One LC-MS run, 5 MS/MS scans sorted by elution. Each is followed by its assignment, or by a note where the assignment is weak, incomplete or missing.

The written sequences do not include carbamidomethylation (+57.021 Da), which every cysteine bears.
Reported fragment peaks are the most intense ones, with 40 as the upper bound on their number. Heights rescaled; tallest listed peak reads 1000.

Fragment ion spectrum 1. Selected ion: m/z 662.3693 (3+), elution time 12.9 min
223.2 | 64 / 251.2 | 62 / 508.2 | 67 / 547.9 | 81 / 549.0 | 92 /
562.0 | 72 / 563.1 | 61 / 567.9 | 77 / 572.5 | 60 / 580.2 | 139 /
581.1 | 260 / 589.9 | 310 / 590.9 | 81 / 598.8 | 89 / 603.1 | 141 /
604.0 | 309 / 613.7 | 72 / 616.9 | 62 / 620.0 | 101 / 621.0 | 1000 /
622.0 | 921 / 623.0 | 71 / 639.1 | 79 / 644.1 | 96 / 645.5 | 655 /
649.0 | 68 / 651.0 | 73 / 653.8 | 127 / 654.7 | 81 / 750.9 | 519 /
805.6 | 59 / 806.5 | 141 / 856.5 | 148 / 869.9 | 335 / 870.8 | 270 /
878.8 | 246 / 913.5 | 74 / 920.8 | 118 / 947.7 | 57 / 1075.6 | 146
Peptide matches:
1) TQQQPPHGEKKPKPEKK (90%)
Ions assigned:
750.9,y13²⁺
878.8,y15²⁺
580.2,y15-H2O³⁺
653.8,y11²⁺
251.2,y4²⁺
805.6,y14-H2O²⁺

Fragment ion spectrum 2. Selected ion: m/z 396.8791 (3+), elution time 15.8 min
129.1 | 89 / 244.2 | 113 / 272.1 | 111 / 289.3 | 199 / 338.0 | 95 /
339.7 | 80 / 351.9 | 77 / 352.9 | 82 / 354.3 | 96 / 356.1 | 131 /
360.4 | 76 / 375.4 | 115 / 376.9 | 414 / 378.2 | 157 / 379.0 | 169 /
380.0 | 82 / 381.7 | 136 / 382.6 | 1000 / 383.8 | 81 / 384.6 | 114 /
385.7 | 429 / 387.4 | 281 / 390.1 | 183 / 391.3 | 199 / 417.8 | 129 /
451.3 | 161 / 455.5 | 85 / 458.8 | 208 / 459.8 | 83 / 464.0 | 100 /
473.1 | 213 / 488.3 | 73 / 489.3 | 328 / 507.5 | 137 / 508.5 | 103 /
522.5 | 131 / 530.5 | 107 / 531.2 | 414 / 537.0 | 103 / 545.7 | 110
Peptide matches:
1) QETEGVGVITR (55%)
2) KDGVSITPSER (5%)
Another sequence also explains some of the peaks.
Ions assigned, assuming the first:
531.2,y10²⁺

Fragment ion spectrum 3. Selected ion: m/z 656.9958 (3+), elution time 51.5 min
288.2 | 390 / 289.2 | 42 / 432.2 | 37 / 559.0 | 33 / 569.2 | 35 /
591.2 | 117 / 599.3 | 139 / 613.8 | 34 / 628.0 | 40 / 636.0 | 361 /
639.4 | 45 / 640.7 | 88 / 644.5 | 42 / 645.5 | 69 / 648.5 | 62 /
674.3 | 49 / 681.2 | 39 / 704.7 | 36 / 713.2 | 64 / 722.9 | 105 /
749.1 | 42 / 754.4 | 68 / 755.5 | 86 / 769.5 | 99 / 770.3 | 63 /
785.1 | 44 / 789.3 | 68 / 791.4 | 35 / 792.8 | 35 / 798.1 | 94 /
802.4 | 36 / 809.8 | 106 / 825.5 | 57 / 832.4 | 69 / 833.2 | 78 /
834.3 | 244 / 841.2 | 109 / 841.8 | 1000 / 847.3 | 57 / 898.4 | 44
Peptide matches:
1) SSKELEDM[Oxidation]NQKLFDLR (99%)
Ions assigned:
841.8,b14²⁺
288.2,y2
834.3,y13²⁺
599.3,y14³⁺ or b15³⁺
591.2,y9²⁺
769.5,y12²⁺
789.3,b7
648.5,y10²⁺
674.3,b6
432.2,b4
791.4,y6

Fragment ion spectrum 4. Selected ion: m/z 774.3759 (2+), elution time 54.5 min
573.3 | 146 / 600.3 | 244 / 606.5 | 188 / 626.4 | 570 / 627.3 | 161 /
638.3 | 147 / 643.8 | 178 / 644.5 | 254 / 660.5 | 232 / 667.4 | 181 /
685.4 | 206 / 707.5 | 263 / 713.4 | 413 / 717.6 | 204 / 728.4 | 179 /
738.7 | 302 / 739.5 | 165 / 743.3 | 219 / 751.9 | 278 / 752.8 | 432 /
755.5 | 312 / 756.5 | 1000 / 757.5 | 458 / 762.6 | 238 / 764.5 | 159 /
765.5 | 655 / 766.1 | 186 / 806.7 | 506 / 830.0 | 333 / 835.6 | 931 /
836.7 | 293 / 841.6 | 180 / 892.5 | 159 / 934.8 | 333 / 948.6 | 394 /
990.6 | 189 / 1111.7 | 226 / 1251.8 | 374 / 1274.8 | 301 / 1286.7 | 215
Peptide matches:
1) LCYYLGATTDAATK (99%)
Ions assigned:
835.6,y9
765.5,precursor-H2O²⁺
713.4,b5
948.6,y10
1274.8,y12
836.7,y9 13C
707.5,y7
600.3,b4
1111.7,y11
685.4,a5
606.5,y6
841.6,b7

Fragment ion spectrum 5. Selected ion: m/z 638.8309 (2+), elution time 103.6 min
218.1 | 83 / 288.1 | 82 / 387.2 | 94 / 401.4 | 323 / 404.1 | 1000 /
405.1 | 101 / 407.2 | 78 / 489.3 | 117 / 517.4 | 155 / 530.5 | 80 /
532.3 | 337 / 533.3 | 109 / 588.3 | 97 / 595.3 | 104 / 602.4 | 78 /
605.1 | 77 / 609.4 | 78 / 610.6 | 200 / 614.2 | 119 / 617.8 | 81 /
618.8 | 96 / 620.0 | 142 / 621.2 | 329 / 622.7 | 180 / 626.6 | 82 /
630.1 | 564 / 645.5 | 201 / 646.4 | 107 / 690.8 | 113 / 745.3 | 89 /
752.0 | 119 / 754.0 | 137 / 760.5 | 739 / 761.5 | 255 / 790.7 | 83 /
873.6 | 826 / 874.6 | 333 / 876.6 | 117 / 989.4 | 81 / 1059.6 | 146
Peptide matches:
1) CGWLDLMILR (99%)
Ions assigned:
404.1,b3
873.6,y7
760.5,y6
630.1,precursor-H2O²⁺
532.3,y4
874.6,y7 13C
401.4,y3
761.5,y6 13C
645.5,y5
517.4,b4
1059.6,y8
876.6,b7
489.3,a4
533.3,y4 13C
646.4,y5 13C
405.1,b3 13C
745.3,b6
218.1,b2
288.1,y2
989.4,b8
530.5,y8²⁺

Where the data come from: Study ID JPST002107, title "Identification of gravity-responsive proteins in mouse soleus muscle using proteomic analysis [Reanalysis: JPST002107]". The sample is from Mus musculus. The digest was prepared with trypsin. Instrument and fragmentation method: LTQ Orbitrap Elite, CID. The fragment scans are low resolution (about ±0.5 m/z).